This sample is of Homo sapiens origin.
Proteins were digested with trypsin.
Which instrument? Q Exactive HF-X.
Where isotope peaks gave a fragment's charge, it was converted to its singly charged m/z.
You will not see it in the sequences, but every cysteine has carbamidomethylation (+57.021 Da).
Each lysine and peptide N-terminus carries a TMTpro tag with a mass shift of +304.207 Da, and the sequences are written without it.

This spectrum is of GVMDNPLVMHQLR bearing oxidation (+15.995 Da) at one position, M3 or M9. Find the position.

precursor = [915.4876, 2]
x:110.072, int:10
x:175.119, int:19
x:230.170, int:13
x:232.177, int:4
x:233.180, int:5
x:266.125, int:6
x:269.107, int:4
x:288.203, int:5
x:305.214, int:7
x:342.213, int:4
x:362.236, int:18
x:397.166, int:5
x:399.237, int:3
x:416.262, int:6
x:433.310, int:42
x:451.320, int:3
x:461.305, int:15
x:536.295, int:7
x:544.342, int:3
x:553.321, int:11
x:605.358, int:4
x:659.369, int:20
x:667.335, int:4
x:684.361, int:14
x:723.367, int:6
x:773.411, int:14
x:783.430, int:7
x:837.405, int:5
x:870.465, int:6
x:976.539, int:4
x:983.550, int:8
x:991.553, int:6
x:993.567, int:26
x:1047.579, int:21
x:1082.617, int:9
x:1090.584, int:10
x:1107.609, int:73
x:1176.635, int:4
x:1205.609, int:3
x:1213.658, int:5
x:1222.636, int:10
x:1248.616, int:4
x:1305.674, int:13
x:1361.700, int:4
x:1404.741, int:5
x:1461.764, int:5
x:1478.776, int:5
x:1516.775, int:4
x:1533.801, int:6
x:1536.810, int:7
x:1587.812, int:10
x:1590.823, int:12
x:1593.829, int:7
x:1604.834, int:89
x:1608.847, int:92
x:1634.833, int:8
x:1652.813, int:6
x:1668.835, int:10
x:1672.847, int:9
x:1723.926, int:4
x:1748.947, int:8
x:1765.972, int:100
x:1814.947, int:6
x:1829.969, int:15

A fit to y5 at 684.361, y8 at 993.567 and y9 at 1107.609 is obtained with M3 and not with M9. It sits on M3: GVM[+15.9949]DNPLVMHQLR.

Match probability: 0.99
Fragment assignments: 110.072 (imm(H)) | 175.119 (y1) | 288.203 (y2) | 305.214 (tag ion) | 362.236 (b1) | 397.166 (int(MHQ)) | 399.237 (y3-NH3) | 416.262 (y3) | 433.310 (a2) | 461.305 (b2) | 536.295 (y4-NH3) | 544.342 (b3-CH4SO) | 553.321 (y4) | 659.369 (b4-CH4SO) | 667.335 (y5-NH3) | 684.361 (y5) | 723.367 (b4) | 773.411 (b5-CH4SO) | 783.430 (y6) | 837.405 (b5) | 870.465 (b6-CH4SO) | 976.539 (y8-NH3) | 983.550 (b7-CH4SO) | 993.567 (y8) | 1082.617 (b8-CH4SO) | 1090.584 (y9-NH3) | 1107.609 (y9) | 1205.609 (y10-NH3) | 1213.658 (b9-CH4SO) | 1222.636 (y10) | 1305.674 (y11-CH4SO) | 1404.741 (y12-CH4SO) | 1478.776 (b11-CH4SO) | 1829.969 (precursor)